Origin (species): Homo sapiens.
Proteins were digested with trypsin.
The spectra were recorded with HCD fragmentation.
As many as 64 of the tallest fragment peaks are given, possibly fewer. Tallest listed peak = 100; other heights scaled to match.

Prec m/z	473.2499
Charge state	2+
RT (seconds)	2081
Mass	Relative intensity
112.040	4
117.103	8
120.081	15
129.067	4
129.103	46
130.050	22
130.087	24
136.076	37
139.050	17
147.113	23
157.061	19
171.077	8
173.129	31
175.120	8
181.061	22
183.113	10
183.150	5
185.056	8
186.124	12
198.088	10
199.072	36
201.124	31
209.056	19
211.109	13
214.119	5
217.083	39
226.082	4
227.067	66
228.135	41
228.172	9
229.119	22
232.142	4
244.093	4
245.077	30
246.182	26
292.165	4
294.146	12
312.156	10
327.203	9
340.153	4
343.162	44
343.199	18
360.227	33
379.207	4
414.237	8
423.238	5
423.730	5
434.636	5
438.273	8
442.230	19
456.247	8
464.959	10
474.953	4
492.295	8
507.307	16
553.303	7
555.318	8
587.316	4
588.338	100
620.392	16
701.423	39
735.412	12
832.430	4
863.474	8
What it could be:
#1 (ac)-DSLDINVK - 99%
Chemical formula: C40H68N10O16
Monoisotopic mass: 944.4815 Da
Precursor mass error: +4.0 ppm
Share of listed intensity explained: 50%
Measured neutral mass: 944.485 Da
Peaks accounted for: [(129.103, "y1-H2O"), (130.050, "a1"), (130.087, "y1-NH3"), (147.113, "y1"), (217.083, "a2"), (227.067, "b2-H2O"), (228.172, "y2-H2O"), (245.077, "b2"), (246.182, "y2"), (327.203, "internal-INV"), (340.153, "b3-H2O"), (343.162, "internal-DIN"), (343.199, "y3-NH3"), (360.227, "y3"), (442.230, "internal-DINV"), (456.247, "internal-LDIN"), (588.338, "y5"), (701.423, "y6")]